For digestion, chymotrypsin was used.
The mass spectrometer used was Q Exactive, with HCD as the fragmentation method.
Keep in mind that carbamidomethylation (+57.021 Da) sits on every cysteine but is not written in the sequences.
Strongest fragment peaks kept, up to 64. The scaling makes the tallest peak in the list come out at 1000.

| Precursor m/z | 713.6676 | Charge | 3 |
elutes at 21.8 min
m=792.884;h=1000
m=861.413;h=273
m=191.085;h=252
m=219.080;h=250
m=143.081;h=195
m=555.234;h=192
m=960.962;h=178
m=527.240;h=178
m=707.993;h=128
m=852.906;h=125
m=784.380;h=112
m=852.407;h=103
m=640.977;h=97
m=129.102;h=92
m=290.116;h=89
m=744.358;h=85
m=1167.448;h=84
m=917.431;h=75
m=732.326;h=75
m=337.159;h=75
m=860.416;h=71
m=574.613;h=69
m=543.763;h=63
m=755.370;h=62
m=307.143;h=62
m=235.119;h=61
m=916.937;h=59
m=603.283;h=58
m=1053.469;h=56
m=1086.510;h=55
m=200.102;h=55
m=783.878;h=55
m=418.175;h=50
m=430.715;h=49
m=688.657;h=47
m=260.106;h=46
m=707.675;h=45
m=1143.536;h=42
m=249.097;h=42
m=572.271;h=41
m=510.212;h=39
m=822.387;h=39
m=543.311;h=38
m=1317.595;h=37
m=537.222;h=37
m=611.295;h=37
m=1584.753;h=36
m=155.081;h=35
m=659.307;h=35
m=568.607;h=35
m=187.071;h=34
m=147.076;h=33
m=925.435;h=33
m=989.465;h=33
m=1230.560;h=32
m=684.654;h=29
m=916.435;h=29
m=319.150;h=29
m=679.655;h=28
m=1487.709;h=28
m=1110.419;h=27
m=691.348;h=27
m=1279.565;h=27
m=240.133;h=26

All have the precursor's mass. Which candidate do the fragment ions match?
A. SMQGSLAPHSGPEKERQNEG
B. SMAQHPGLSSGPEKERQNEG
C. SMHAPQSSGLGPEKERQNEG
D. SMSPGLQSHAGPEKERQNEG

Answer: B (SMAQHPGLSSGPEKERQNEG). Counting the matched b and y ions gives 15 for A, 27 for B, 16 for C and 17 for D.

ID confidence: 0.99
Peak labels:
155.08,internal PG
187.07,y2-18
191.09,a2
200.10,internal AQ
219.08,b2
235.12,internal HP
290.12,b3
337.16,internal AQH
418.18,b4
430.72,y7^2
527.24,b11^2
537.22,b5-18
543.76,y9^2
555.23,b5
572.27,y10^2
603.28,y5
640.98,y18^3
659.31,y12^2
684.65,y19^3
707.68,parent-18^3
707.99,parent-17^3
732.33,y6
744.36,y14^2
783.88,y15-18^2
784.38,y15-17^2
792.88,y15^2
822.39,b8
852.41,y16-18^2
852.91,y16-17^2
860.42,y7
861.41,y16^2
916.44,y17-18^2
916.94,y17-17^2
917.43,y17-17^2+i
925.44,y17^2
960.96,y18^2
989.47,y8
1053.47,b11
1086.51,y9
1143.54,y10
1230.56,y11
1279.57,b13
1317.60,y12
1487.71,y14
1584.75,y15